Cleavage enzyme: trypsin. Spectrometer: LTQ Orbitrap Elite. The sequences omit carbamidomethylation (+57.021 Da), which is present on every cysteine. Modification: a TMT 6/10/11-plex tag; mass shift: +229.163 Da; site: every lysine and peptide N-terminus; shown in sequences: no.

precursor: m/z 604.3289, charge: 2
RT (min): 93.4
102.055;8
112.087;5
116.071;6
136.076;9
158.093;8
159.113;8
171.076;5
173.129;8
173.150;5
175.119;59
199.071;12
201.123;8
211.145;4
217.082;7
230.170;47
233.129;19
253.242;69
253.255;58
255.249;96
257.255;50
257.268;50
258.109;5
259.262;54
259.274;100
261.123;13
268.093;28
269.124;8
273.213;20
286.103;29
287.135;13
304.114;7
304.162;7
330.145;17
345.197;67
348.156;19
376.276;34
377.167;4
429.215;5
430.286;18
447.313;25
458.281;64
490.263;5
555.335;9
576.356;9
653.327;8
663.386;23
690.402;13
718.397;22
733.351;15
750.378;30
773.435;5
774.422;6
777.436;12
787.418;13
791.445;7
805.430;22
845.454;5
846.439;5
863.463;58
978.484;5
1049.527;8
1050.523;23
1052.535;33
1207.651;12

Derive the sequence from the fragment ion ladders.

A neutral mass of 1206.643 Da follows from the precursor at m/z 604.3289 with charge 2+.

The y ladder begins at 19.018 (water plus a proton) and is read from the C-terminus:
y1 175.119: +156.101 = R
y2 304.162: +129.043 = E
y4 490.263: +186.101 = tentatively S + V, order unknown
y5 653.327: +163.064 = Y
y6 750.378: +97.051 = P
y7 863.463: +113.085 = L/I
From the last y ion up to MH+: 344.19 = D with the terminal +229.16

b series, reading in from the N-terminus, initial value a proton (1.007):
b1 345.197: +344.190 = D with the terminal +229.16
b2 458.281: +113.084 = L/I
b3 555.335: +97.054 = P
b4 718.397: +163.062 = Y
b5 805.430: +87.033 = S
Delta mass, final b ion to full peptide (MH+ minus water): 384.21 = a gap that this step does not resolve

b 805.430 plus y 304.162 differs from the neutral mass plus two protons by 99.07 = V

DLPYSVER matches; calculated mass 1206.645 Da. The steps do not tell L from I, so the letters chosen there are not shown by the ladders.

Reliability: 0.99
Interpreted peaks: 102.055 (imm. E), 112.087 (imm. R-NH3), 136.076 (imm. Y), 158.093 (y1-NH3+), 175.119 (y1+), 230.170 (intact tag), 287.135 (y2-NH3+), 304.162 (y2+), 330.145 (internal PYS-H2O), 345.197 (b1+), 348.156 (internal PYS), 430.286 (a2+), 458.281 (b2+), 490.263 (y4+), 555.335 (b3+), 653.327 (y5+), 690.402 (a4+), 718.397 (b4+), 733.351 (y6-NH3+), 750.378 (y6+), 777.436 (a5+), 787.418 (b5-H2O+), 805.430 (b5+), 845.454 (y7-H2O+), 846.439 (y7-NH3+), 863.463 (y7+), 1207.651 (parent+)